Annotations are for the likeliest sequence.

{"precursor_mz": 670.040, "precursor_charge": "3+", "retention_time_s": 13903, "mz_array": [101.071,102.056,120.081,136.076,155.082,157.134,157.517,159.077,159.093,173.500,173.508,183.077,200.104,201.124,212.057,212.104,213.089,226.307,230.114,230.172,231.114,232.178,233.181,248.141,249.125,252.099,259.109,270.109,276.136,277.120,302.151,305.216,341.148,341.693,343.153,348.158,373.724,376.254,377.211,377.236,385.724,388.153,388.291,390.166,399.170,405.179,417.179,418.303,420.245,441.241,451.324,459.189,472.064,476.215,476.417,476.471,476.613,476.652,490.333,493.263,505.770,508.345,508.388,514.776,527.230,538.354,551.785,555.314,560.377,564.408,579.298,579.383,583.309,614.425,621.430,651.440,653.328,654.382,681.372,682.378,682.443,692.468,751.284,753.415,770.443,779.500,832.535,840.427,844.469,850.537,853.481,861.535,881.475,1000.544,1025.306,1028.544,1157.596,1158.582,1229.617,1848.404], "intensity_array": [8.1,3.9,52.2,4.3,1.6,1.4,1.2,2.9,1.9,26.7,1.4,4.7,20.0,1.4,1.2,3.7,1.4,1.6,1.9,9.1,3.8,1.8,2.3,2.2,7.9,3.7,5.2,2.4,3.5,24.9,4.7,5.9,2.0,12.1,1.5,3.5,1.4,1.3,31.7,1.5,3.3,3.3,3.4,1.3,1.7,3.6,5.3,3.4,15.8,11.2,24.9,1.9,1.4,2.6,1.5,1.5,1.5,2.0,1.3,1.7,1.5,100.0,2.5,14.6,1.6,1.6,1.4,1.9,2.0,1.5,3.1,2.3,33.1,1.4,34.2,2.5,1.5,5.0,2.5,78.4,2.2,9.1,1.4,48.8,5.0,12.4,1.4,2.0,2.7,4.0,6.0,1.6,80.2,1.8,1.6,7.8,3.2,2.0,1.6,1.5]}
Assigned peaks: 101.071 is imm. Q | 102.056 is imm. E | 120.081 is imm. F | 136.076 is imm. Y | 159.077 is int(AS) | 200.104 is int(AQ) | 212.104 is int(ASA-H2O) | 230.114 is int(ASA) | 248.141 is int(QF-CO) | 249.125 is int(FE-CO) | 259.109 is int(FE-H2O) | 276.136 is int(QF) | 277.120 is int(FE) | 305.216 is intact tag | 348.158 is int(FEA) | 405.179 is int(QFE) | 420.245 is b1 | 451.324 is y1 | 476.215 is int(AQFE) | 490.333 is y2-H2O | 508.345 is y2 | 555.314 is a2 | 583.309 is b2 | 621.430 is y3 | 654.382 is a3 | 682.378 is b3 | 692.468 is y4 | 753.415 is b4 | 779.500 is y5 | 832.535 is y6-H2O | 850.537 is y6 | 853.481 is a5 | 881.475 is b5 | 1000.544 is a6 | 1028.544 is b6 | 1157.596 is b7
Candidate: [TMTpro]-DYVAQFEASALGK[TMTpro] picked at isotope +1 - probable, 90%; else [TMTpro]-YERQEFTAIDK[TMTpro] - outside chance, 5%
Formula: C79[13C]14H145N17[15N]4O27
Calculated monoisotopic mass: 2006.0970 Da
Cleavages seen: 12 of 12
Stretches of unproven order: none

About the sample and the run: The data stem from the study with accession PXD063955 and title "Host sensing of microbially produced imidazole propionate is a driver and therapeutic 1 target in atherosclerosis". Species of origin: Mus musculus. The study tests whether the microbial metabolite imidazole propionate (ImP) drives atherosclerosis through the imidazoline-1 receptor in myeloid cells. Mouse bone marrow-derived macrophages and embryonic fibroblasts were treated in vitro with or without ImP (10 µM), with or without the receptor antagonist AGN192403, for 3 h, then analysed by proteomics and phosphoproteomics. Proteolysis was carried out with trypsin. Spectra from Orbitrap Fusion, fragmentation method HCD.